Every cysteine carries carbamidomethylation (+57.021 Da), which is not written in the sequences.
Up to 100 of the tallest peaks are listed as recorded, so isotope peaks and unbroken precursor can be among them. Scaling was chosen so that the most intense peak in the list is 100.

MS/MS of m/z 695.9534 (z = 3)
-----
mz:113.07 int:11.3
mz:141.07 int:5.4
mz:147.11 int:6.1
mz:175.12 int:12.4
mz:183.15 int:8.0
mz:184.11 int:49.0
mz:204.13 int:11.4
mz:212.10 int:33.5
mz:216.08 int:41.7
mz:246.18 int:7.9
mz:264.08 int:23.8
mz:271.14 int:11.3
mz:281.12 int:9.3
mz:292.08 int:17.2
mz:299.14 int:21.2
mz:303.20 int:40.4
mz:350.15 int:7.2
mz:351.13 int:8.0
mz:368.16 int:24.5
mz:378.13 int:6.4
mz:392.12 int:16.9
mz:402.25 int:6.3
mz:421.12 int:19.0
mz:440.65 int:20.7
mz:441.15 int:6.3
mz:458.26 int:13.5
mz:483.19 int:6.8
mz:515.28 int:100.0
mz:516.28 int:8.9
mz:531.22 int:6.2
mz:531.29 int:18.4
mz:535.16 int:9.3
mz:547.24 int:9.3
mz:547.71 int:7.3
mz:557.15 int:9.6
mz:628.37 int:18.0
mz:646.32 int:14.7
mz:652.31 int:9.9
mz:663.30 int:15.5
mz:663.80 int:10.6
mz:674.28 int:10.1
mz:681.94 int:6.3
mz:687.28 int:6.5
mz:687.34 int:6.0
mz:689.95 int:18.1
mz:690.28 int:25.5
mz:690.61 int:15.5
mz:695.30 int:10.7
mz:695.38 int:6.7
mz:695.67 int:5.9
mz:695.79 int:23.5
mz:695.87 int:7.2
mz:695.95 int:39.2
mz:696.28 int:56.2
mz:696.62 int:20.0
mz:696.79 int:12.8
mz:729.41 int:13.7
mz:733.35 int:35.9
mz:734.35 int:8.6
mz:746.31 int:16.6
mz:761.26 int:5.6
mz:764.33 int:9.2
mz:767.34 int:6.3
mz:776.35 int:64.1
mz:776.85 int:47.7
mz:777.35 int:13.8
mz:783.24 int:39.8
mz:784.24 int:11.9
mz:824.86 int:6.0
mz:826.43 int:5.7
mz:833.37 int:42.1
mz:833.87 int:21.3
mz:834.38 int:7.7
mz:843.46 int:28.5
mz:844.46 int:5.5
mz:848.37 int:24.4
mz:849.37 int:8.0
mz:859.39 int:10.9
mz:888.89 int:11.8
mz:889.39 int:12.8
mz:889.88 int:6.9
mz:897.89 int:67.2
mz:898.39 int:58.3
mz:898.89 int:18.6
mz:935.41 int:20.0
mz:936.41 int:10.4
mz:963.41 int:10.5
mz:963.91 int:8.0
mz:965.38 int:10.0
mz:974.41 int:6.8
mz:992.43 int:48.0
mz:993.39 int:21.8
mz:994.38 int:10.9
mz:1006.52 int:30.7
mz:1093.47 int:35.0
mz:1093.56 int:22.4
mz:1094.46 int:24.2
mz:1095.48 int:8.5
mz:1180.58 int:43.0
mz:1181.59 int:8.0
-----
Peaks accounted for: 175.12 y1+ +R, 402.25 y3+ +NL, 531.29 y4+ +E, 646.32 y5+ +D, 733.35 y6+ +S, 848.37 y7+ +D, 935.41 y8+ +S, 992.43 y9+ +G, 1093.47 y10+ +T, 547.24 y10++, 652.31 y12++ +PI, 776.35 y14++ +PE[+21.9819], 833.37 y15++ +N, 897.89 y16++ +E, 963.41 y17++ +M, 292.08 b2+ +CM, 421.12 b3+ +E, 535.16 b4+ +N, 783.24 b6+ +PE[+21.9819], 974.41 y9-H2O+, 767.34 y14-H2O++, 824.86 y15-NH3++, 888.89 y16-H2O++, 264.08 a2+, 689.95 precursor-H2O+++, 690.28 precursor-NH3+++, 695.95 precursor+++, 184.11 NP-CO internal, 212.10 NP internal, 690.61 precursor-NH3+++ isotope, 696.28 precursor+++ isotope, 696.62 precursor+++ 2nd isotope, 734.35 y6+ isotope, 776.85 y14++ isotope, 777.35 y14++ 2nd isotope, 784.24 b6+ isotope, 833.87 y15++ isotope, 834.38 y15++ 2nd isotope, 849.37 y7+ isotope, 889.39 y16-H2O++ isotope, 889.88 y16-H2O++ 2nd isotope, 898.39 y16++ isotope, 898.89 y16++ 2nd isotope, 936.41 y8+ isotope, 963.91 y17++ isotope, 1094.46 y10+ isotope
Ranked matches:
1) CMENPEPITGSDSDENLR and a sodium ion in place of a proton (+21.982 Da), position not fixed by the fragments | 90%
Protein's organism: Caenorhabditis elegans

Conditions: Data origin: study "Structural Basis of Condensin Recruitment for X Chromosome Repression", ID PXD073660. The material is from Caenorhabditis elegans. Protease: trypsin. The spectra were recorded on Orbitrap Ascend.